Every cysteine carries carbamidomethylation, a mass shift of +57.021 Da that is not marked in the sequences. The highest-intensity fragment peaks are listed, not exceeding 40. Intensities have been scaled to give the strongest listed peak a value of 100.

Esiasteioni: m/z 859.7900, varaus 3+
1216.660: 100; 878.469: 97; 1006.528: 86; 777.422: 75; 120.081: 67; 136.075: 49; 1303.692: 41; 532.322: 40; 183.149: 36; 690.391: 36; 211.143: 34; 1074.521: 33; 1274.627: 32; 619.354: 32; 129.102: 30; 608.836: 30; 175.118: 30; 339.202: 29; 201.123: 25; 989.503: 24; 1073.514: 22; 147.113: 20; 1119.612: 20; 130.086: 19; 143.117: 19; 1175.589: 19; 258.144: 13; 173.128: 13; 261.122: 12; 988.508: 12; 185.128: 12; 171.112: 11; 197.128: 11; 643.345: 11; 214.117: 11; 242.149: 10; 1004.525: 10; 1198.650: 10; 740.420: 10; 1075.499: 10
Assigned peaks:
175.118 y1 +R
532.322 y4 +PLF
619.354 y5 +S
690.391 y6 +A
777.422 y7 +S
878.469 y8 +T
1006.528 y9 +Q
1119.612 y10 +I
1216.660 y11 +P
608.836 y11++
1303.692 y12 +S
171.112 b2 +AV
258.144 b3 +S
740.420 b7
988.508 y9-H2O
989.503 y9-NH3
1198.650 y11-H2O
643.345 y12-H2O++
143.117 a2
173.128 int. SL-CO
183.149 int. PI-CO
201.123 int. SL
211.143 int. PI
214.117 int. NV
242.149 int. LQ
339.202 int. PIQ
120.081 imm. F
136.075 imm. Y
Suggested sequence: AVSLQQLTYGNVSPIQTSASPLFR
Chance of being right: 0.99
Could also be: none
Mods: none; Molecular formula: C115H185N31O36; Intensity explained: 81%; Backbone bonds with an ion: 13 of 23; From protein: Poly(A) RNA polymerase GLD2 (TENT2, Q6PIY7); Measured neutral mass: 2576.348 Da; Order not shown by the fragments: A1-V2, L4-L7, T8-V12, P21-F23

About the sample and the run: organism=Homo sapiens. Conditions of this sample: run type: fraction series; strain: HEK293; material: cells; dose: 1 mg peptide; fraction: 06. Enzymatic digestion was performed using trypsin. Fragmented by HCD.